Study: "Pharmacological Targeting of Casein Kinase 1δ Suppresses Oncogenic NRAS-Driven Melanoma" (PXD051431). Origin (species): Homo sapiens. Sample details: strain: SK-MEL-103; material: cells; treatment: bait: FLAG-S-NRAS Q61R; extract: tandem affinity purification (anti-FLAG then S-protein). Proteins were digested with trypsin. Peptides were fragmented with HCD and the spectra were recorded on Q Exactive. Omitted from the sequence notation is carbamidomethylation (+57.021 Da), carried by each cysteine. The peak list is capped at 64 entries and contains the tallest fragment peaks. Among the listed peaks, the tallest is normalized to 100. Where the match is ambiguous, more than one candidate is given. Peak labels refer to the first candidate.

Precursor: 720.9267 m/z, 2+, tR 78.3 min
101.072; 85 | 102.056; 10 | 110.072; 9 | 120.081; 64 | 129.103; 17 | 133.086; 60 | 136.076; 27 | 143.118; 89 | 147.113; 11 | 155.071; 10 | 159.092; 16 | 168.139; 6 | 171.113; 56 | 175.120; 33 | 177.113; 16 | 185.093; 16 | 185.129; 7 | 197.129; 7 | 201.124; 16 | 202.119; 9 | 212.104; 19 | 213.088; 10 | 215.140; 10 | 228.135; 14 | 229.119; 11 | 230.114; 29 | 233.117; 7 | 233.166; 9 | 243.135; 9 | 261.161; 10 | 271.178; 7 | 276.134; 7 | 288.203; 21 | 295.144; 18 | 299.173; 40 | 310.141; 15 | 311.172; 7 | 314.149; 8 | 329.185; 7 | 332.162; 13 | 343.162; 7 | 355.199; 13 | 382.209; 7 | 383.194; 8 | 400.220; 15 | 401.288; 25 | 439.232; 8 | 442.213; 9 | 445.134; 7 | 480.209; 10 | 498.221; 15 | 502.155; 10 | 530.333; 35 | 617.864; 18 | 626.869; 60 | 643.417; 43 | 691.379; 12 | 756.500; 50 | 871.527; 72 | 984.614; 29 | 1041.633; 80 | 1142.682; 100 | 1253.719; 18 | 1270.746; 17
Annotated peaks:
mz,ion
175.12,y1
288.20,y2
401.29,y3
530.33,y4
643.42,y5
756.50,y6
871.53,y7
984.61,y8
1041.63,y9
1142.68,y10
1270.75,y11
171.11,b2
299.17,b3
400.22,b4
1253.72,y11-NH3
626.87,y11-H2O 2+
382.21,b4-H2O
383.19,b4-NH3
439.23,b5-H2O
143.12,a2
271.18,a3
201.12,internal-LD-CO
202.12,internal-QT-CO
212.10,internal-QT-H2O
215.14,internal-LE-CO
228.14,internal-VQ
229.12,internal-LD
230.11,internal-QT
243.14,internal-LE
311.17,internal-VQT-H2O
329.19,internal-VQT
101.07,Imm-Q
102.06,Imm-E
Plausible peptides:
#1 AVQTGLDLLEILR: 0.99
Modifications: none | Molecular formula: C64H113N17O20 | Theoretical neutral mass: 1439.8348 Da | Mass error: +2.8 ppm | Bond coverage: 11 of 12 | Observed mass: 1439.839 Da | Peptide ends: one end was not made by the enzyme | Order not shown by the fragments: A1-V2